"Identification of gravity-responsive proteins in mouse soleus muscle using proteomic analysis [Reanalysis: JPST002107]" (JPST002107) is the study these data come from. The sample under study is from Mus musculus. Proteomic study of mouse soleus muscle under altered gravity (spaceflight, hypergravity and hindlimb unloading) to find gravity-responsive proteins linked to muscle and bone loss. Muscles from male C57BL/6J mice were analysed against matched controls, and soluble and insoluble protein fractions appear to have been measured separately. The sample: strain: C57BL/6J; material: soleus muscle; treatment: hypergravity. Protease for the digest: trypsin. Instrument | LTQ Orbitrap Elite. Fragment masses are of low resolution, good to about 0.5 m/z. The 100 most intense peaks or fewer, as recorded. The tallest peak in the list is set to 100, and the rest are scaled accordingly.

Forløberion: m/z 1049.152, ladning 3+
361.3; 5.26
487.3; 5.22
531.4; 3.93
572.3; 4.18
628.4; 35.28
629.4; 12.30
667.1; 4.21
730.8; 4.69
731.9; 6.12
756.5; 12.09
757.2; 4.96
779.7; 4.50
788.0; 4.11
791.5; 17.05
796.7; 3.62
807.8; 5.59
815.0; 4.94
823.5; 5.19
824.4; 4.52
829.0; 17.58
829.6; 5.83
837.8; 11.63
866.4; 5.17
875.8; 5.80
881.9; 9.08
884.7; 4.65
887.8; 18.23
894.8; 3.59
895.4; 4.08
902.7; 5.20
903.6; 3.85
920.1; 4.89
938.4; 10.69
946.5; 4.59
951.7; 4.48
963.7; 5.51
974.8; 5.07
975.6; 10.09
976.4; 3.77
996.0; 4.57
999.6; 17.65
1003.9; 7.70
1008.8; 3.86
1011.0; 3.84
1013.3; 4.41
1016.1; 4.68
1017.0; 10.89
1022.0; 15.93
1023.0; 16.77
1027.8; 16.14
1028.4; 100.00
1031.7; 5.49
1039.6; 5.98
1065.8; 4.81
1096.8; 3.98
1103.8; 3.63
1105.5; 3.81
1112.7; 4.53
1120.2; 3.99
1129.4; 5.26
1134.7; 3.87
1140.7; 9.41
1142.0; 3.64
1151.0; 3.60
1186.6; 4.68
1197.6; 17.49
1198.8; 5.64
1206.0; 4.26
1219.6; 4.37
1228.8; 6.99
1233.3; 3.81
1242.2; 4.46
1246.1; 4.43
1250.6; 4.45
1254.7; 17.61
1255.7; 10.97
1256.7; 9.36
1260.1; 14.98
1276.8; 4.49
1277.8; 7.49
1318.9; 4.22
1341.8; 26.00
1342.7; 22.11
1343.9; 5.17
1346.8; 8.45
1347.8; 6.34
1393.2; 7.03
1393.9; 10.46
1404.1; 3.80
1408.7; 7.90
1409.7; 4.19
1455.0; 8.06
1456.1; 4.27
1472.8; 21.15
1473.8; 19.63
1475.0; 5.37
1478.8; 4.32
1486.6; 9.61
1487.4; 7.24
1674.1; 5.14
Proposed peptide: C[Pyro-carbamidomethyl]DIDIRKDLYANNVMSGGTTM[Oxidation]YPGIADR
How sure: 65%
Could also be: other (35%)
Peak annotations:
628.4,y6
1341.8,y13
1342.7,y13 iso1
1472.8,y14
1473.8,y14 iso1
999.6,b8
1254.7,y12
1197.6,y11
791.5,y7
629.4,y6 iso1
756.5,b6
837.8,b14++
1255.7,y12 iso1
938.4,y8
1486.6,b27++
1140.7,y10
1346.8,b11
1393.2,b25++
1347.8,b11 iso1
1039.6,y9
361.3,y3
487.3,b4
1674.1,b14
884.7,b7
946.5,b16++
1112.7,b9
531.4,y5